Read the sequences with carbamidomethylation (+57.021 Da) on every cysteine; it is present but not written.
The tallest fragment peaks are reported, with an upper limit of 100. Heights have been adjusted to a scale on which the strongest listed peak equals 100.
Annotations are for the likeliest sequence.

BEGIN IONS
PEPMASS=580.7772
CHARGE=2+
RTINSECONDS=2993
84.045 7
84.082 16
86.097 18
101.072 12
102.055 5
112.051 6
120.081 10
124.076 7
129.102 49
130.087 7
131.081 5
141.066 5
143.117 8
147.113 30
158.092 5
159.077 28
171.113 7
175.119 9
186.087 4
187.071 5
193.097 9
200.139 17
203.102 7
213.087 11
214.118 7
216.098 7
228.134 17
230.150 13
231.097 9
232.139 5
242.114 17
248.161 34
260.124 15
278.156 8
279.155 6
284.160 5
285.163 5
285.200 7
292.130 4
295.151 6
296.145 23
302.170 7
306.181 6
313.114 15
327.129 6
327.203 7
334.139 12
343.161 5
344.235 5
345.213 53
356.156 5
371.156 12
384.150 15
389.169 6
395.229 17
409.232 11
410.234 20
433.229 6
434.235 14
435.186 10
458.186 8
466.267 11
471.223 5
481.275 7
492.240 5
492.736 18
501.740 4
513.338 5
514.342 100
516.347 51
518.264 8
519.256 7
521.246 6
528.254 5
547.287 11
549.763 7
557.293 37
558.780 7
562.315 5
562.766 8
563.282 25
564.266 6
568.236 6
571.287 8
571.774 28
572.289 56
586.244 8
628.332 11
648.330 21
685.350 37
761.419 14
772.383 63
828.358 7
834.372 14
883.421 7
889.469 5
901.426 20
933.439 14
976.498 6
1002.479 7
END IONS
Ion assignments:
y1 +K: 147.113
y2 +T: 248.161
y3 +P: 345.213
y5 +PD: 557.293
y6 +A: 628.332
y7 +G: 685.350
y8 +S: 772.383
y9 +Q[Deamidated]: 901.426
y10 +T: 1002.479
y10++: 501.740
b2 +TG: 159.077
b3 +T: 260.124
b4 +Q[Deamidated]: 389.169
y1-H2O: 129.102
y1-NH3: 130.087
y2-H2O: 230.150
y3-H2O: 327.203
y9-H2O: 883.421
y10-H2O++: 492.736
y11-H2O++: 521.246
b2-H2O: 141.066
b3-H2O: 242.114
b4-H2O: 371.156
b5-H2O: 458.186
b7-H2O: 586.244
a2: 131.081
precursor-H2O++: 571.774
internal SGA: 216.098
imm K-NH3: 84.082
Putative peptide: TGTQ[Deamidated]SGAPDPTK
Match confidence: confident
Modifications: deamidation on Q4; Elemental formula: C47H77N13O21; Monoisotopic mass: 1159.5357 Da; Precursor mass error: +3.6 ppm; Matched intensity: 40%; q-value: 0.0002; Observed mass: 1159.540 Da; Stretches of unproven order: T1-G2, P8-D9

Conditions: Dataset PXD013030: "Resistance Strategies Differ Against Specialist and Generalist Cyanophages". The sample: organism: Synechococcus; treatment: cyanophage infection. Proteolytic enzyme: trypsin. The peptide ions were fragmented by HCD; the mass spectrometer was Q Exactive.